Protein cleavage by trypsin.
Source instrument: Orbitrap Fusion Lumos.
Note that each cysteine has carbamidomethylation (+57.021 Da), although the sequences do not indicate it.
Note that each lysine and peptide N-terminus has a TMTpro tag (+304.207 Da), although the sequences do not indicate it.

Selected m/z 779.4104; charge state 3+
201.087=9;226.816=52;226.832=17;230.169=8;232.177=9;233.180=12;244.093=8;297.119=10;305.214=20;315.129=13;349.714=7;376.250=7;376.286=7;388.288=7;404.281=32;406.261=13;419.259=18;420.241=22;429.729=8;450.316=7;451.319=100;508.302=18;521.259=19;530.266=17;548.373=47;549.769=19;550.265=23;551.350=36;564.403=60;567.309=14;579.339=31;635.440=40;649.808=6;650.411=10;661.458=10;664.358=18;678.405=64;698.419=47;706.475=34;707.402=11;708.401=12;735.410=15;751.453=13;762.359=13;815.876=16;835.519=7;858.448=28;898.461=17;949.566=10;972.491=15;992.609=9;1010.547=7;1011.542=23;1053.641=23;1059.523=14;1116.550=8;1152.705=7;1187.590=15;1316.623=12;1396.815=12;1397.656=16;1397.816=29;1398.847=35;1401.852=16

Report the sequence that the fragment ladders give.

Precursor m/z 779.4104, charge 3+, neutral mass 2335.209 Da.

Start at 19.018 (water plus a proton) and follow the y series from the C-terminus:
y1 451.319: +432.301 = K(+304.21)
y2 564.403: +113.084 = L/I
y3 635.440: +71.037 = A
y4 706.475: +71.035 = A
y5 835.519: +129.044 = E
y6 949.566: +114.047 = N
Step from the last y ion to MH+: 1386.65 = unidentified residues

b ladder as read from the N-terminus, with a proton (1.007) as the base:
b1 404.281: +403.274 = V with the terminal +304.21
b2 551.350: +147.069 = F
b3 698.419: +147.069 = F
b4 858.448: +160.029 = C(+57.02)
b5 972.491: +114.043 = N
b6 1059.523: +87.032 = S
b7 1116.550: +57.027 = G
b8 1187.590: +71.040 = A
b9 1316.623: +129.033 = E

Joining the ladders at b 1316.623 and y 949.566: 71.03 = A

Peptide match VFFCNSGAEANEAALK; calc. mass 2335.213 Da. These steps cannot tell L from I.

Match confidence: 0.99
Identified fragments: int EAN-H2O = 297.119, cleaved tag = 305.214, int EAN = 315.129, a1 = 376.286, b1 = 404.281, y1 = 451.319, b2 = 551.350, y2 = 564.403, y3 = 635.440, b3 = 698.419, y4 = 706.475, y5 = 835.519, b4 = 858.448, y6 = 949.566, b5 = 972.491, b6 = 1059.523, b7 = 1116.550, b8 = 1187.590, b9 = 1316.623
Probably co-isolated: DFPAYLPK (2+, m/z 779.96): y2 = 548.373, b2 = 567.309, y3 = 661.458, b3 = 664.358, b5 = 898.461, y6 = 992.609, b6 = 1011.542